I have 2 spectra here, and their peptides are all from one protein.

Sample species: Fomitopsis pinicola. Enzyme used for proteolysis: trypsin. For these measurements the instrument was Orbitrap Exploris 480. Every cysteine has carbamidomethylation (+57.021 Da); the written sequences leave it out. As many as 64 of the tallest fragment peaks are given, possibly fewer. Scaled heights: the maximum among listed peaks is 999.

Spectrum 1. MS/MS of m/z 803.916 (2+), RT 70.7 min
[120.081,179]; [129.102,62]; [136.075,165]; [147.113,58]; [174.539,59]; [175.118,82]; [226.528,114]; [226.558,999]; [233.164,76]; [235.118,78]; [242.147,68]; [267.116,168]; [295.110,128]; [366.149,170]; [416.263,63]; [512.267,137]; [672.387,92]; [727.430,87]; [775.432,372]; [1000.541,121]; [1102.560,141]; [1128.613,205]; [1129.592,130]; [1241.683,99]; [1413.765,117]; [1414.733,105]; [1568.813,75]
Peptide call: MYAIQENEVLQLR (confident, 99%)
Fragment matches: 136.075 is imm. Y; 175.118 is y1; 267.116 is a2; 295.110 is b2; 366.149 is b3; 416.263 is y3; 1000.541 is y8; 1128.613 is y9; 1241.683 is y10

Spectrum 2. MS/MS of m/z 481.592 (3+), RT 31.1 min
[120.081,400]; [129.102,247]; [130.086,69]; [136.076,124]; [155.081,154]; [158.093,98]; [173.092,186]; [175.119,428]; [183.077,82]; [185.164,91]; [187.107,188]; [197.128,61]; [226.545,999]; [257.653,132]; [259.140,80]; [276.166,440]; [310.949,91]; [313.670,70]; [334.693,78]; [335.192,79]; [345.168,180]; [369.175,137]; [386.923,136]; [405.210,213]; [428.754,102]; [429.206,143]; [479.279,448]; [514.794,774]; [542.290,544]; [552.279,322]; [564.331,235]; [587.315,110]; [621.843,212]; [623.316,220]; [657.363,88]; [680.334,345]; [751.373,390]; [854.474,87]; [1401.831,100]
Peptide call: EADVATLRPEVSR (confident, 99%)
Fragment matches: 158.093 is y1-NH3; 173.092 is a2; 175.119 is y1; 183.077 is b2-H2O; 428.754 is y7²⁺; 479.279 is y8²⁺; 514.794 is y9²⁺; 564.331 is y10²⁺; 587.315 is y5; 621.843 is y11²⁺; 657.363 is y12²⁺
Likely interfering peptide: DGKGALM(ox)AGAFETR (3+), giving 276.166 is y2; 405.210 is y3; 429.206 is b5; 542.290 is b6; 552.279 is y4; 623.316 is y5; 680.334 is y6; 751.373 is y7

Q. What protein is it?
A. BAR-domain-containing protein (FOMPIDRAFT_101569, S8FBZ1, Fomitopsis schrenkii).

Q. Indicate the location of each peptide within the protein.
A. MYAIQENEVLQLR (198-210), EADVATLRPEVSR (261-273).

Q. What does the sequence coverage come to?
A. A total of 26 of 717 residues (4%).